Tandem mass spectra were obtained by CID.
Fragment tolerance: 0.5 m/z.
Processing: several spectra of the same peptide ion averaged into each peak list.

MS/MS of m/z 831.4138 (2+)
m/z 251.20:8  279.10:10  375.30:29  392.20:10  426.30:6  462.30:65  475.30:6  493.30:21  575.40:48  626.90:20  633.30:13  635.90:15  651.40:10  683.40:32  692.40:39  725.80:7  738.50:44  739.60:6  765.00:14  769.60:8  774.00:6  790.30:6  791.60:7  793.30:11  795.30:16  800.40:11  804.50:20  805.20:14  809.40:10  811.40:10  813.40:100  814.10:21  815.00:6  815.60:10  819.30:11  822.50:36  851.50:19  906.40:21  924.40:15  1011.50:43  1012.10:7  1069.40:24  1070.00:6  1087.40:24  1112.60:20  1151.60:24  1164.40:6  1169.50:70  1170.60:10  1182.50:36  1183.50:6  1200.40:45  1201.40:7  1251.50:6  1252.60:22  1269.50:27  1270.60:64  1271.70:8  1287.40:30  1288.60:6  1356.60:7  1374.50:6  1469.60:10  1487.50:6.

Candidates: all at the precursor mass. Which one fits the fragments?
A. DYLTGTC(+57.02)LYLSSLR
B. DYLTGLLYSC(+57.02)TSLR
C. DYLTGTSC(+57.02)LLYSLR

Candidate A: DYLTGTC(+57.02)LYLSSLR. The number of matched b and y ions is 24 for A, 13 for B and 18 for C.

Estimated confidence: high
Ion assignments: a2 (251.20), b2 (279.10), y3 (375.30), b3 (392.20), y7^2 (426.30), y4 (462.30), b4-H2O (475.30), b4 (493.30), y5 (575.40), y11-H2O^2 (626.90), b6-H2O (633.30), y11^2 (635.90), b6 (651.40), y12^2 (692.40), y6 (738.50), y6 isotope (739.60), y13-H2O^2 (765.00), y13^2 (774.00), b7-H2O (793.30), b7 (811.40), precursor-H2O^2 (822.50), y7 (851.50), b8-H2O (906.40), b8 (924.40), y8 (1011.50), b9-H2O (1069.40), b9 (1087.40), y9 (1112.60), y10-H2O (1151.60), y10 (1169.50), y10 isotope (1170.60), b10-H2O (1182.50), b10-H2O isotope (1183.50), b10 (1200.40), b10 isotope (1201.40), y11-H2O (1252.60), b11-H2O (1269.50), y11 (1270.60), y11 isotope (1271.70), b11 (1287.40), b11 isotope (1288.60), b12-H2O (1356.60), b12 (1374.50), b13-H2O (1469.60), b13 (1487.50)